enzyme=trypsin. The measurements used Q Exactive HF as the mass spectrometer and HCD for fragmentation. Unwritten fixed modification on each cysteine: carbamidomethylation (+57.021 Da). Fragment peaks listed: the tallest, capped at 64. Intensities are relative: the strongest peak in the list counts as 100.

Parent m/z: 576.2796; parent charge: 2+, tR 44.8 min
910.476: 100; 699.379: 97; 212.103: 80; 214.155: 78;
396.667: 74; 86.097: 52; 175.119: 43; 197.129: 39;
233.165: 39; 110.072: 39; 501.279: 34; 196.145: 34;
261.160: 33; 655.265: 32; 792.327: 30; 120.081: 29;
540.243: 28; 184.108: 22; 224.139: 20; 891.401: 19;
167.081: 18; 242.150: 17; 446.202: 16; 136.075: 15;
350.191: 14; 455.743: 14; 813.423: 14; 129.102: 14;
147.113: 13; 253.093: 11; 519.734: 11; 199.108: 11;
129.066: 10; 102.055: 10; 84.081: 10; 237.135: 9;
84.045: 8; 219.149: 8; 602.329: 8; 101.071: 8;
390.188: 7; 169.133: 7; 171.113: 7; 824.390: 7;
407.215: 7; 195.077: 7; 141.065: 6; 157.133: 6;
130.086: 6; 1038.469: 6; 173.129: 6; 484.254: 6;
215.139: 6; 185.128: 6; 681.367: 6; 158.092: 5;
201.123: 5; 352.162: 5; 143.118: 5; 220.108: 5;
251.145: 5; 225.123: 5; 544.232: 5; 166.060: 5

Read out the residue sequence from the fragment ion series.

At charge 2+, a precursor m/z of 576.2796 gives a neutral mass of 1150.545 Da.

The y ions, taken from the C-terminus, build up from water plus a proton (19.018):
y1 175.119: +156.101 = R
y 540.243: +365.124 = a gap, not read here
y 655.265: +115.022 = D
y 792.327: +137.062 = H
y 891.401: +99.074 = V
y 1038.469: +147.068 = F
Spacing between the final y ion and MH+: 113.08 = L/I

Result: LFVHD<gap 365.124>R, incomplete where a mass is shown. Mass does not tell L from I, so L stands for either.

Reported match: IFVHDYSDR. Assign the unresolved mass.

The gap of 365.124 is YSD, calculated 365.122.
Calculated mass 1150.541 Da; observed 1150.545 Da.

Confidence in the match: near certain
Ion assignments:
- y(1), 175.12
- y(4), 540.24
- y(5), 655.27
- y(6), 792.33
- y(6)++, 396.67
- y(7), 891.40
- y(7)++, 446.20
- y(8), 1038.47
- y(8)++, 519.73
- b(2), 261.16
- y(1)-NH3, 158.09
- a(2), 233.17
- int VHD, 352.16
- L/I immonium, 86.10
- H immonium, 110.07
- F immonium, 120.08
- Y immonium, 136.08